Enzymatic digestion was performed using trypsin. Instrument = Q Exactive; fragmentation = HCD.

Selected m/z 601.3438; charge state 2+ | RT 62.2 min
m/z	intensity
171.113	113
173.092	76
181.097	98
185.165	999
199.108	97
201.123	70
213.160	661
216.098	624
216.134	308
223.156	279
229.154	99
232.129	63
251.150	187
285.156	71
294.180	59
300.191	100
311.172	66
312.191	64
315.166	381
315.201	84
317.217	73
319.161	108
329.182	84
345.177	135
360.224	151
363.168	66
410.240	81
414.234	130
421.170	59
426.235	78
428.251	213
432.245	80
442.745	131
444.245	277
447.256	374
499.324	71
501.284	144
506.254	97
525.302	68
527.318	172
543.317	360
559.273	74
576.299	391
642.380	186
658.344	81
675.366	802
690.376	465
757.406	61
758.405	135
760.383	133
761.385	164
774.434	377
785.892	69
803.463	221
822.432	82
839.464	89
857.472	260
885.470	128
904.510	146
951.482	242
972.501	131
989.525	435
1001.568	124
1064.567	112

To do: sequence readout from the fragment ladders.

A precursor at m/z 601.3438 with charge 2+ means a neutral mass of 1200.673 Da.

y series | from C-terminus | start H2O + H+ (19.018):
y2 232.129: +213.111 = possibly G + R, or N + V (order not shown)
y3 360.224: +128.095 = K
y4 447.256: +87.032 = S
y5 576.299: +129.043 = E
y6 675.366: +99.067 = V
y7 774.434: +99.068 = V
y9 989.525: +215.091 = possibly N + T, or Q + S (order not shown)
Mass difference, last y ion to MH+: 212.16 = possibly L/I + V (order not shown)

Beginning at a proton (1.007), read the b ions from the N-terminus:
b2 213.160: +212.153 = possibly L/I + V (order not shown)
b3 300.191: +87.031 = S
b4 428.251: +128.060 = Q
b5 527.318: +99.067 = V

Partial sequence: <gap 212.153>SQVVESK<gap 213.111>.

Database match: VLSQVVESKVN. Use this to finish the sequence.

212.153 = VL (calculated 212.152)
213.111 = VN (calculated 213.111)
The whole peptide comes to 1200.671 Da, against 1200.673 measured.

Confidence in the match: 0.99
Fragment assignments: 185.165: a2+, 201.123: int(LS), 213.160: b2+, 216.098: int(SQ), 216.134: int(SK), 232.129: y2+, 300.191: b3+, 315.166: int(SQV), 315.201: int(SKV), 329.182: y6-H2O++, 345.177: int(ESK), 360.224: y3+, 410.240: b4-H2O+, 414.234: int(SQVV), 428.251: b4+, 442.745: y8-H2O++, 444.245: int(VESK), 447.256: y4+, 499.324: a5+, 527.318: b5+, 559.273: y5-NH3+, 576.299: y5+, 658.344: y6-NH3+, 675.366: y6+, 757.406: y7-NH3+, 774.434: y7+, 885.470: y8-NH3+, 972.501: y9-NH3+, 989.525: y9+
Likely also present: EAPTIIATTER (2+), giving 506.254: y4+, 690.376: y6+, 803.463: y7+, 904.510: y8+, 1001.568: y9+